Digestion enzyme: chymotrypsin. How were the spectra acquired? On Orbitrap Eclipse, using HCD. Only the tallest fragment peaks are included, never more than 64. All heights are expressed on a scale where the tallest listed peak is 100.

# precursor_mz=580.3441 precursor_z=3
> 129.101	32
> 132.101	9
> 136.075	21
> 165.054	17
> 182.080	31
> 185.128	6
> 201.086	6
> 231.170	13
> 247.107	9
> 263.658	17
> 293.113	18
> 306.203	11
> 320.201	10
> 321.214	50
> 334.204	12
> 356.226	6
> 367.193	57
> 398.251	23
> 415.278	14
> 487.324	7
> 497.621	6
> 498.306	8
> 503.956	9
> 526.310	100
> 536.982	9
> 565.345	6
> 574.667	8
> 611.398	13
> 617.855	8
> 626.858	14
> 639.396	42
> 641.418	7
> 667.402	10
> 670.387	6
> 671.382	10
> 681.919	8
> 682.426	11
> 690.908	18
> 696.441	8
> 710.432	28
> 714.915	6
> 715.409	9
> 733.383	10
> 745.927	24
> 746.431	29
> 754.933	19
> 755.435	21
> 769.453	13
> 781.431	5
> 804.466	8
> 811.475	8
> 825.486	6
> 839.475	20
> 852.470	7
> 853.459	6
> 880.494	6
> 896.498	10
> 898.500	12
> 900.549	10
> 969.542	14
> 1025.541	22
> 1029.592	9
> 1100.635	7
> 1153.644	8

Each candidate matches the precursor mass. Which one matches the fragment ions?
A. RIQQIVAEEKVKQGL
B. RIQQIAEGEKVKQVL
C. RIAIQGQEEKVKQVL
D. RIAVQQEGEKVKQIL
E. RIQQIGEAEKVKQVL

The answer is RIQQIAEGEKVKQVL, option B. b and y ions matched in the spectrum: 9 for A, 20 for B, 13 for C, 2 for D and 17 for E.

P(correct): 99%
Peak assignments: 526.310 b4, 639.396 b5, 746.431 b13-H2O²⁺ 13C, 710.432 b6, 745.927 b13-H2O²⁺, 398.251 b3, 1025.541 b9, 755.435 b13²⁺ 13C, 839.475 b7, 754.933 b13²⁺, 690.908 b12²⁺, 263.658 b4²⁺, 626.858 b11²⁺, 611.398 a5, 231.170 y2, 320.201 b5²⁺, 900.549 y8, 896.498 b8, 1029.592 y9, 132.101 y1, 574.667 prec-NH3³⁺, 617.855 b11-H2O²⁺, 804.466 b14²⁺, 811.475 a7, 1153.644 b10, 1100.635 y10, 487.324 y4, 201.086 internal-AE, 185.128 internal-IA